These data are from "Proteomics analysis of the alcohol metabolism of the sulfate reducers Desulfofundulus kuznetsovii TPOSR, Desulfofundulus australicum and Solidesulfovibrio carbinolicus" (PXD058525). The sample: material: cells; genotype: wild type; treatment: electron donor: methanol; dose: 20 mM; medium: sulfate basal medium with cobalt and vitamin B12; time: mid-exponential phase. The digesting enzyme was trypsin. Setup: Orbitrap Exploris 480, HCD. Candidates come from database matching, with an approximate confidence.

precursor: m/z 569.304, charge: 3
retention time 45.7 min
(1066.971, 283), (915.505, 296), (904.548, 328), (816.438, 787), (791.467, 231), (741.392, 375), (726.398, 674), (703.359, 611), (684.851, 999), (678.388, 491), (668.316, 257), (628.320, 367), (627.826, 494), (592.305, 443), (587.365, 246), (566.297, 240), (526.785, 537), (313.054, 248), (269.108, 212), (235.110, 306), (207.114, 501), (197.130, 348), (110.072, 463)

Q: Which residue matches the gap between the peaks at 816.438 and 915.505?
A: The gap is 99.067, which matches valine (V), residue mass 99.068.

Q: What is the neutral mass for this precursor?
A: The expression (m/z − 1.00728) × 3 evaluates to 1704.890 Da.

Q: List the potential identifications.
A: {"(-17.03)-QLLNAMHVIHDYLR": "confident"}

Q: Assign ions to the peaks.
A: 110.072 immonium H, 197.130 a2, 207.114 b2-H2O, 269.108 int. MH, 526.785 y8 2+, 566.297 y4, 592.305 y9 2+, 627.826 y10 2+, 628.320 b11 2+, 684.851 y11 2+, 703.359 y5, 741.392 y12 2+, 816.438 y6, 915.505 y7

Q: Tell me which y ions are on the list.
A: y4, y5, y6, y7, y8, y9, y10, y11 and y12.

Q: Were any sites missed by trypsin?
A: None.